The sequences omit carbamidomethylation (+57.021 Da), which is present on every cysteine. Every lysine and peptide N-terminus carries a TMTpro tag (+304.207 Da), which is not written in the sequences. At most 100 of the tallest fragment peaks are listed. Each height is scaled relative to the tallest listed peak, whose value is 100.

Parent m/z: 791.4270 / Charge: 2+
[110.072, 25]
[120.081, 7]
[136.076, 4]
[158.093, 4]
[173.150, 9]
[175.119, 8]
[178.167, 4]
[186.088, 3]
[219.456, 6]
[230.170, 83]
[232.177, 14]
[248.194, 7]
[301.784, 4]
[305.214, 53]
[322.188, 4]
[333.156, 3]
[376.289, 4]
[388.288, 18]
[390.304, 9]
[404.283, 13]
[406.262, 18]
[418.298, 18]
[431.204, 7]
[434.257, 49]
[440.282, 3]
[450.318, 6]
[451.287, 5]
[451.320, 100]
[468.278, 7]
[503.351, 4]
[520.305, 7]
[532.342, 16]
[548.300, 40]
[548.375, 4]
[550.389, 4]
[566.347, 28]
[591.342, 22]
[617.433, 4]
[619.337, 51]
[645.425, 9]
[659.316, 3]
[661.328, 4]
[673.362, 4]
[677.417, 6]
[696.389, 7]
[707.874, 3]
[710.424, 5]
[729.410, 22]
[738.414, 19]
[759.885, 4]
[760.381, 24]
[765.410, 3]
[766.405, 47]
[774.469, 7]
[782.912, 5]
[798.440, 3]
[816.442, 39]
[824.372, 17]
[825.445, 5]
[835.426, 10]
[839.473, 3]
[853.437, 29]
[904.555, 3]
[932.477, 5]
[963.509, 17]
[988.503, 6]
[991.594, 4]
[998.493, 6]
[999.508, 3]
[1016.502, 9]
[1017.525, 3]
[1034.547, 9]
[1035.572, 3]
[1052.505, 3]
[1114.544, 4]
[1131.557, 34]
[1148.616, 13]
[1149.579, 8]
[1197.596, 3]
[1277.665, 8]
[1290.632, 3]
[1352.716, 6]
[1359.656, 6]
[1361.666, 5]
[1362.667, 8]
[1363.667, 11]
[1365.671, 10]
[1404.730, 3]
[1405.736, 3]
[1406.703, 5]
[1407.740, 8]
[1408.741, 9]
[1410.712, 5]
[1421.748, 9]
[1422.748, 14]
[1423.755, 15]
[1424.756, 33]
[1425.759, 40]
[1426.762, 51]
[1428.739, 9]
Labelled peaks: 451.320 = y1 | 566.347 = y2 | 729.410 = y3 | 816.442 = y4 | 963.509 = y5 | 1034.547 = y6 | 434.257 = b1 | 548.300 = b2 | 619.337 = b3 | 766.405 = b4 | 853.437 = b5 | 1016.502 = b6 | 1017.525 = y6-NH3 | 1131.557 = y7-NH3 | 835.426 = b5-H2O | 998.493 = b6-H2O | 406.262 = a1 | 520.305 = a2 | 591.342 = a3 | 738.414 = a4 | 825.445 = a5 | 988.503 = a6 | 782.912 = precursor-NH3^2+ | 158.093 = internal NA-CO | 186.088 = internal NA | 333.156 = internal NAF | 120.081 = Imm-F | 136.076 = Imm-Y | 305.214 = whole tag
Putative IDs:
1. ENAFSYDK	very high, 99%
Modified residues: only the fixed ones
Calculated mass: 1580.8332 Da
Precursor error: +4.0 ppm
Explained intensity: 48%
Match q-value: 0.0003
Precursor neutral mass: 1580.839 Da

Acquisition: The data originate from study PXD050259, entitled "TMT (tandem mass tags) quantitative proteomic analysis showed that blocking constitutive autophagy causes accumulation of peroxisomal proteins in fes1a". Biological source: Arabidopsis thaliana. Sample conditions: material: seedlings; medium: MS solid medium. Proteolysis was carried out with trypsin. Measured on Q Exactive HF (HCD).